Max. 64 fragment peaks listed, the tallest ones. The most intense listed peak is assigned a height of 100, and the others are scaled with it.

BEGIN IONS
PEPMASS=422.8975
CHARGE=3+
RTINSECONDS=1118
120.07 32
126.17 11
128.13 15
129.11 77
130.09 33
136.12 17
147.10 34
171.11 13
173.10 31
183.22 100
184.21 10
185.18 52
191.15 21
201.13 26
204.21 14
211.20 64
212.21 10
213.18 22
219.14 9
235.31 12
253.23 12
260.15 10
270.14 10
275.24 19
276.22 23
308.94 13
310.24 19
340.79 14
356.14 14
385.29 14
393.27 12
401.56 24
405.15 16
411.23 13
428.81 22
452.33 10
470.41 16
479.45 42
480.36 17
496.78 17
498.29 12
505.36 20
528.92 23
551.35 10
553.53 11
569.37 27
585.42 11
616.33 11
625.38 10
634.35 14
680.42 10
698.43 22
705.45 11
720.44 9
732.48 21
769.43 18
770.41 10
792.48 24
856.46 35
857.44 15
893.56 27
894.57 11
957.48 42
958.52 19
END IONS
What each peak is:
- 120.07: imm F
- 129.11: y1-H2O
- 147.10: y1
- 183.22: a2
- 211.20: b2
- 275.24: y2
- 310.24: b3
- 340.79: b7-H2O 2+ or y5-H2O 2+
- 385.29: y6 2+
- 393.27: b4-H2O
- 411.23: b4
- 428.81: y7 2+
- 479.45: y8 2+
- 496.78: b9 2+
- 498.29: b5
- 528.92: y9 2+
- 551.35: y4-H2O or b6-H2O
- 569.37: y4 or b6
- 585.42: y10 2+
- 680.42: b7-H2O or y5-H2O
- 698.43: y5 or b7
- 769.43: y6
- 770.41: y6 isotope
- 856.46: y7
- 857.44: y7 isotope
- 957.48: y8
- 958.52: y8 isotope
Suggested sequence: PLVTSAEM(ox)FKK
Match confidence: high, 99%
PTMs: oxidation on M8; Theoretical neutral mass: 1265.6690 Da; Precursor error: +1.3 ppm; Matched intensity: 54%; Bond coverage: 7 of 10; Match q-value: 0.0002; Organism: Ruminiclostridium cellulolyticum; Precursor neutral mass: 1265.671 Da; Order not fixed by the main ion series: A6-F9

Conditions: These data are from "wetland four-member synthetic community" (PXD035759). Sample conditions: organism: Ruminiclostridium cellulolyticum + Desulfovibrio vulgaris + Methanospirillum hungatei + Methanosaeta concilii; strain: H10 + Hildenborough + JF-1 + GP6; material: cells (quad-culture cell pellet); medium: modified VM medium with 10 g/L cellulose. Cleaved with trypsin. Spectra were recorded on LTQ Orbitrap Elite using HCD fragmentation. Fragment tolerance: 0.5 m/z.